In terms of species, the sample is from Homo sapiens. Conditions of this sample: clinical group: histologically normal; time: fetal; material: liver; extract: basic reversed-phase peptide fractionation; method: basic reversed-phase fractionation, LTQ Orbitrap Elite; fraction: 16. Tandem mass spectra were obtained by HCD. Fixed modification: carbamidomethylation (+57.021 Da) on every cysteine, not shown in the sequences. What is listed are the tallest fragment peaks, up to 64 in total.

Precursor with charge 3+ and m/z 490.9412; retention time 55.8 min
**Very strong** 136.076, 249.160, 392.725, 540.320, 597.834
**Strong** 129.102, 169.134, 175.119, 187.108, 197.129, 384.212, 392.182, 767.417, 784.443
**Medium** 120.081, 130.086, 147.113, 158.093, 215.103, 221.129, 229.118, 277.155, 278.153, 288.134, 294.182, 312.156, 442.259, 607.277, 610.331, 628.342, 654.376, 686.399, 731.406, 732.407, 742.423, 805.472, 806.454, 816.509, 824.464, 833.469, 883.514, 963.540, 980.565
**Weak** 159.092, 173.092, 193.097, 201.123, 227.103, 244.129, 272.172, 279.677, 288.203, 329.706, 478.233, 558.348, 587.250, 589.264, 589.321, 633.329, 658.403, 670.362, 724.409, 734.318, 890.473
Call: YIDVPVPEVQRR, high, 99%
Chemical formula: C66H107N19O19 | Calculated monoisotopic mass: 1469.7991 Da | Mass error: +1.8 ppm | Intensity explained: 78% | Source protein: NADH dehydrogenase [ubiquinone] 1 alpha subcomplex subunit 10, mitochondrial (NDUFA10, O95299) | Location: 206-217 | Organism: Homo sapiens | Measured neutral mass: 1469.802 Da | Residues whose order the peaks leave open: P7-E8, V9-R11
Matched peaks: {"Imm-Y": 136.076, "y_1-NH3": 158.093, "int. VP-CO": 169.134, "y_1": 175.119, "int. DV-CO": 187.108, "int. VP": 197.129, "int. ID-CO": 201.123, "int. DV": 215.103, "int. PE": 227.103, "int. ID": 229.118, "a_2": 249.160, "b_2": 277.155, "y_4++": 279.677, "int. PVP": 294.182, "int. DVP": 312.156, "y_6-NH3++": 384.212, "b_3": 392.182, "y_6++": 392.725, "y_7++": 442.259, "y_9++": 540.320, "y_4": 558.348, "y_10-NH3++": 589.321, "y_10++": 597.834, "int. PEVQR": 610.331, "y_11++": 654.376, "y_5-NH3": 670.362, "y_6-NH3": 767.417, "y_6": 784.443, "y_7": 883.514, "y_8-NH3": 963.540, "y_8": 980.565}